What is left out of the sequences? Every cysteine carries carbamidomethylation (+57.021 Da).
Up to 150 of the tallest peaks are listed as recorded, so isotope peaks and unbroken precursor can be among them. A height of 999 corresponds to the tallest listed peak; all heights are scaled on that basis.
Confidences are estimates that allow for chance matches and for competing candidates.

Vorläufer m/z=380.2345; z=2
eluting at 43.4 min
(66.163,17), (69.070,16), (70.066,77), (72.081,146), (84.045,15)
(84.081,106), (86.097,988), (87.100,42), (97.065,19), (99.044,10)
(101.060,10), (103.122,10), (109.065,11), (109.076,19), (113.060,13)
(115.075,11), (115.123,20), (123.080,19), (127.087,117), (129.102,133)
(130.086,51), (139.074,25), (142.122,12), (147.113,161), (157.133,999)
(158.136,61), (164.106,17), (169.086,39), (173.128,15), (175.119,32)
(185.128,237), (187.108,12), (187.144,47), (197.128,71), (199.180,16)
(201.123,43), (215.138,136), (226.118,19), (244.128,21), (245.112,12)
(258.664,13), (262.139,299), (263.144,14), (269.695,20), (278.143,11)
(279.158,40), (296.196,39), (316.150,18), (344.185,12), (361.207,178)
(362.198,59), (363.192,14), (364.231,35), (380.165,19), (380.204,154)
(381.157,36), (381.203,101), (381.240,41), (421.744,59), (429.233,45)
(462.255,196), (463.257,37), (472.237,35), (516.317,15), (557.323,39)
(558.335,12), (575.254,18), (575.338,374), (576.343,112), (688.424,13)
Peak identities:
157.133 a2+
86.097 immonium L/I
575.338 y5+
262.139 y2+
185.128 b2+
462.255 y4+
361.207 y3+
147.113 y1+
72.081 immonium V
215.138 internal LT
129.102 y1-H2O+
576.343 y5+ isotope
84.081 immonium K-NH3
197.128 internal LT-H2O
158.136 a2+ isotope
130.086 y1-NH3+
187.144 internal LT-CO
429.233 internal LTVD
201.123 internal TV
87.100 immonium L/I isotope
557.323 y5-H2O+
463.257 y4+ isotope
244.128 y2-H2O+
316.150 internal TVD
173.128 internal TV-CO
263.144 y2+ isotope
688.424 y6+
344.185 y3-NH3+
245.112 y2-NH3+
Peptide candidates:
- AILTVDK | very high
Modifications: none; Calculated monoisotopic mass: 758.4538 Da; Mass error: +0.8 ppm; Backbone bonds with an ion: 6 of 6; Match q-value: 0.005; Observed mass: 758.454 Da

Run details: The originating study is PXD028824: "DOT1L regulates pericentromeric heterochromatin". The sample under study is from Mus musculus. Recorded for this sample: material: embryonic stem cells. The proteins had been digested by trypsin. Mass spectrometer: Q Exactive Plus.